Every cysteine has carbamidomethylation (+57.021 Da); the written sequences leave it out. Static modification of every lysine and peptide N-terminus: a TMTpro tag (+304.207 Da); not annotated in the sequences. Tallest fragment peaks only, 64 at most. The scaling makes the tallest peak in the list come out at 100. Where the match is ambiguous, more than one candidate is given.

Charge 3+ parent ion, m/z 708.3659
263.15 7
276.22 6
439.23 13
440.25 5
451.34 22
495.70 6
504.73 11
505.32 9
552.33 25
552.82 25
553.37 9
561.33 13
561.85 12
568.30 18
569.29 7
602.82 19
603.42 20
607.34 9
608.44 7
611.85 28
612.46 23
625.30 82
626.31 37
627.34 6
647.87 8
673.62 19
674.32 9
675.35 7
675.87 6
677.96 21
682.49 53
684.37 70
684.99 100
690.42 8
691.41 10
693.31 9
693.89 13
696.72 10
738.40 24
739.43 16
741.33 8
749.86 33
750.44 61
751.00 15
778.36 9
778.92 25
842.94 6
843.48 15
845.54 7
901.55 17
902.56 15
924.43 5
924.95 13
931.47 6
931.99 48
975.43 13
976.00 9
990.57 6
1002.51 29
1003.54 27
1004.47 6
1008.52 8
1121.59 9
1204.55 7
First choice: IGESTDTITYLGEYTR, 0.99
Calculated mass: 2122.0755 Da
Precursor error: +0.2 ppm
Bonds covered: 9 of 15
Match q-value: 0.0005
Protein: phosphatidyl-myo-inositol dimannoside synthase (KY5_2117c, A0A291Q6L5)
Residues: 139-154
Measured neutral mass: 2122.076 Da
Peak annotations: {"y2": 276.22, "y3": 439.23, "y3 M+1": 440.25, "y7++": 451.34, "b8-H2O++": 552.33, "b8++": 561.33, "y4": 568.30, "y4 M+1": 569.29, "b9-H2O++": 602.82, "y5-H2O": 607.34, "b9++": 611.85, "y5": 625.30, "y5 M+1": 626.31, "b10-H2O++": 684.37, "b4": 691.41, "b10++": 693.31, "y6": 738.40, "b11++": 749.86, "b12++": 778.36, "b13++": 842.94, "y7": 901.55, "b14++": 924.95, "b7-H2O": 990.57, "y8": 1002.51, "b7": 1008.52, "b8": 1121.59}

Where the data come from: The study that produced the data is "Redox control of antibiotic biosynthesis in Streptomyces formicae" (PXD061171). Sampled organism(s): Streptomyces formicae. Digestion of the proteins employed trypsin. Setup: Orbitrap Eclipse, CID. Fragments were measured at unit resolution, so match them within 0.5 m/z.